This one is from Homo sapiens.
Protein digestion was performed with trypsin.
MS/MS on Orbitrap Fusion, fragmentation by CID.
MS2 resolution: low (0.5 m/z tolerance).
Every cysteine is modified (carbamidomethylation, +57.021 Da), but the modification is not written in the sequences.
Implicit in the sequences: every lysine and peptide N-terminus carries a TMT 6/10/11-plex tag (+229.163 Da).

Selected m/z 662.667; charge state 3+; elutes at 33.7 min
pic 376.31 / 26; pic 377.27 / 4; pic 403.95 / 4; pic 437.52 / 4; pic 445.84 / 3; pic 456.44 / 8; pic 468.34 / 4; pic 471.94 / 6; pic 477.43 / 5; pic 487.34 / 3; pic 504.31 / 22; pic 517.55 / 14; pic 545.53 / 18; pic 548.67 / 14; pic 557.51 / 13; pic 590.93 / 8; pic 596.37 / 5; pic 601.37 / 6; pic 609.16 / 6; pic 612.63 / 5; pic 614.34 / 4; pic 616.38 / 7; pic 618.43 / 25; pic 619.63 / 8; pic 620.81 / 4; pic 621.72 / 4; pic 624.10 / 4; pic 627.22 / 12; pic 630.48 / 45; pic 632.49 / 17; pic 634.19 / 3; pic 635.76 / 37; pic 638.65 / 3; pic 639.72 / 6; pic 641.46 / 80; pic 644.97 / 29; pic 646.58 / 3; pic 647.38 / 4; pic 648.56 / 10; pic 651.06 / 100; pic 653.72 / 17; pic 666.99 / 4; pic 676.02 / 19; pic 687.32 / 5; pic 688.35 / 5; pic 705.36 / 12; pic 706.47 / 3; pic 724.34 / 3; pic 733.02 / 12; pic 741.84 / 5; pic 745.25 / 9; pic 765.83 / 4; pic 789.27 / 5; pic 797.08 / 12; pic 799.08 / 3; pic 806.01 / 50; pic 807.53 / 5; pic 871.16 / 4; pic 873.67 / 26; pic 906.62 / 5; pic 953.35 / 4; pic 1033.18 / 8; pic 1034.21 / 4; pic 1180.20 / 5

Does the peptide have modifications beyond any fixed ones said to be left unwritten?
Yes. Present: oxidation on M7.

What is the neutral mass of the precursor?
1984.979 Da, calculated as (m/z − 1.00728) × 3.

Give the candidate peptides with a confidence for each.
ILCEQCM(ox)TSNQK
Conf.: 0.99

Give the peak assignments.
376.31  y1
504.31  y2
618.43  y3
705.36  y4
953.35  y6
477.43  y6++
557.51  y7++
765.83  y10++
456.44  b2
616.38  b3
745.25  b4
873.67  b5
517.55  b6++
590.93  b7++
641.46  b8++
741.84  b10++
806.01  b11++
601.37  y3-NH3
687.32  y4-H2O
688.35  y4-NH3
632.49  b8-H2O++
676.02  b9-H2O++
733.02  b10-H2O++
797.08  b11-H2O++
377.27  y1 isotope
619.63  y3 isotope
706.47  y4 isotope

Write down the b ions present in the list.
b2, b3, b4, b5, b6, b7, b8, b10 and b11.

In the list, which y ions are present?
y1, y2, y3, y4, y6, y7 and y10.

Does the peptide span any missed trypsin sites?
No, none.

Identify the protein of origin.
Transcriptional repressor p66-beta (GATAD2B, Q8WXI9), residues 439 to 450.